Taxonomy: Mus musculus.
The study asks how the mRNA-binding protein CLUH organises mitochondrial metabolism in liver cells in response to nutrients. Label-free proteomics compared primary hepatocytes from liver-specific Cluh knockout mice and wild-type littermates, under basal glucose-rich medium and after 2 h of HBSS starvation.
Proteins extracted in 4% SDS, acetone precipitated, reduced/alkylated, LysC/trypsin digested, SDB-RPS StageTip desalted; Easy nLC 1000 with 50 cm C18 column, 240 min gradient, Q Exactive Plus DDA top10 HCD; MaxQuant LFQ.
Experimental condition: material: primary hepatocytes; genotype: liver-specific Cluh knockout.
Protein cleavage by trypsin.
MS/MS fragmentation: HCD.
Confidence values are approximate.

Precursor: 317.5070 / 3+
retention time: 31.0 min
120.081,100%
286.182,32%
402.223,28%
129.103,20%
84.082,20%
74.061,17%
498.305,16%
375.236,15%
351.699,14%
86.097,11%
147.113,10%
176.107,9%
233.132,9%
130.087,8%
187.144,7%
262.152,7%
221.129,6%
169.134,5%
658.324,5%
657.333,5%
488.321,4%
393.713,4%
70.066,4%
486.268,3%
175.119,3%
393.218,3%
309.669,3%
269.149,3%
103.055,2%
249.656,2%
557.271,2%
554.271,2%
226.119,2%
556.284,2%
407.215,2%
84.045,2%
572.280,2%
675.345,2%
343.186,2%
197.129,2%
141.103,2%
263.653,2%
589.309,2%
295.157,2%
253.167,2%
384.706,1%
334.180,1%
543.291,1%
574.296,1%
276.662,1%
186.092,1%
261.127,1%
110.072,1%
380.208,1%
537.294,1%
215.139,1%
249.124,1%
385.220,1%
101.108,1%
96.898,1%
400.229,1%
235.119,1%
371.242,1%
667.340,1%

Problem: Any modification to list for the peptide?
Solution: None.

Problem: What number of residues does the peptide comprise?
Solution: 8 amino acid residues.

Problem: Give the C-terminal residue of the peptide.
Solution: Lysine (K).

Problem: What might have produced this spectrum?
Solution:
1) FTLRDGNK [95%]

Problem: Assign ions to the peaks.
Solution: 74.061 -> y(1)²⁺, 84.082 -> immonium K-NH3, 86.097 -> immonium L/I, 101.108 -> immonium K, 120.081 -> immonium F, 129.103 -> y(1)-H2O, 130.087 -> y(1)-NH3, 147.113 -> y(1), 187.144 -> int(TL-CO), 197.129 -> int(TL-H2O), 215.139 -> int(TL), 221.129 -> a(2), 249.124 -> b(2), 295.157 -> y(5)²⁺, 343.186 -> y(6)-NH3²⁺, 351.699 -> y(6)²⁺, 371.242 -> int(TLR), 385.220 -> int(LRD), 393.218 -> y(7)-H2O²⁺, 393.713 -> y(7)-NH3²⁺, 402.223 -> y(7)²⁺, 486.268 -> int(TLRD), 572.280 -> y(5)-NH3, 589.309 -> y(5)

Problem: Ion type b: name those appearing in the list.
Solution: b2.

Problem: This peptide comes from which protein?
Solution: Elongation factor Tu, mitochondrial (Tufm, Q8BFR5), residues 422 to 429.

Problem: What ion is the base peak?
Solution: It is immonium F at m/z 120.081: the immonium ion of phenylalanine.